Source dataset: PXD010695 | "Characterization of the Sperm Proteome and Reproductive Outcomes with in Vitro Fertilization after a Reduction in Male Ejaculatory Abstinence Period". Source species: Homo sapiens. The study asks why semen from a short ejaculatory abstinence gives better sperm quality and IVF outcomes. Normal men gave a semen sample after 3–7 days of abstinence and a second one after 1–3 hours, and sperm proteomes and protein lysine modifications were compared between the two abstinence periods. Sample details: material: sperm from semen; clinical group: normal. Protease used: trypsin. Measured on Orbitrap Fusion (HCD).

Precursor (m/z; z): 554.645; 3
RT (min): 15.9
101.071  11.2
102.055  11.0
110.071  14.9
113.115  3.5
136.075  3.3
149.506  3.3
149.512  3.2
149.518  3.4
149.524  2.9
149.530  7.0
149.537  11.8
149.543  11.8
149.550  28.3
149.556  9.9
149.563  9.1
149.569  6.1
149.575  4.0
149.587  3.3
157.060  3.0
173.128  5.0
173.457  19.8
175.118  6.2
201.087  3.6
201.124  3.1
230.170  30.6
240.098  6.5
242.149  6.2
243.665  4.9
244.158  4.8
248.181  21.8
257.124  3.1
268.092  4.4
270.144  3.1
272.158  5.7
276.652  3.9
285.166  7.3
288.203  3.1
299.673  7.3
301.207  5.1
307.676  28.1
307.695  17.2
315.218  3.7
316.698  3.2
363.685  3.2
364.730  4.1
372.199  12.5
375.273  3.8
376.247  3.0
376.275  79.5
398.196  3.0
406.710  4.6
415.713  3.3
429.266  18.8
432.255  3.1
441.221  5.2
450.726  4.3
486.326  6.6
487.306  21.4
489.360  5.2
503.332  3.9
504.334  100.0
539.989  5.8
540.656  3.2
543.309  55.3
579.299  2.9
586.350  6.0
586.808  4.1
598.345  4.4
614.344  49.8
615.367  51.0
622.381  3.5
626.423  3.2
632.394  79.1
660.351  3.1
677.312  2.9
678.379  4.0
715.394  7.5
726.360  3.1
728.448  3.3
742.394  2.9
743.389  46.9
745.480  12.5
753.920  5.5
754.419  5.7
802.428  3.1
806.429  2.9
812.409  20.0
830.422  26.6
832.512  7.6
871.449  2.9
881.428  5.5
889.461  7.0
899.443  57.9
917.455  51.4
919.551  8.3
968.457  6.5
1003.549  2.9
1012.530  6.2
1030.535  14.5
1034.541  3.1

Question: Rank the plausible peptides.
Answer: [+229.1629]-AQNAESSLQQK[+229.1629] (very high, 99%)

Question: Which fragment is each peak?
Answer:
- y1, 376.275
- y2, 504.334
- y3, 632.394
- y3^2, 316.698
- y4, 745.480
- y5, 832.512
- b1, 301.207
- b2, 429.266
- b3, 543.309
- b4, 614.344
- b5, 743.389
- b6, 830.422
- b7, 917.455
- b8, 1030.535
- y2-18, 486.326
- y2-17, 487.306
- y2-17^2, 244.158
- y3-17, 615.367
- y4-17, 728.448
- y4-17^2, 364.730
- b5-17, 726.360
- b6-18, 812.409
- b7-18, 899.443
- b8-18, 1012.530
- a4, 586.350
- a5, 715.394
- a6, 802.428
- a7, 889.461
- internal SL-28, 173.128
- internal AE, 201.087
- internal SL, 201.124
- internal LQ, 242.149
- internal QQ, 257.124
- imm. Q, 101.071
- imm. E, 102.055
- tag ion, 230.170

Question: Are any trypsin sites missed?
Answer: No, none.

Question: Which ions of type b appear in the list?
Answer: b1, b2, b3, b4, b5, b6, b7 and b8.

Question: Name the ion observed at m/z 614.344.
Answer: For m/z 614.344, the assignment is b4: the first 4 residues (AQNA), charge 1+.

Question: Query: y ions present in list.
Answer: y1, y2, y3, y4 and y5.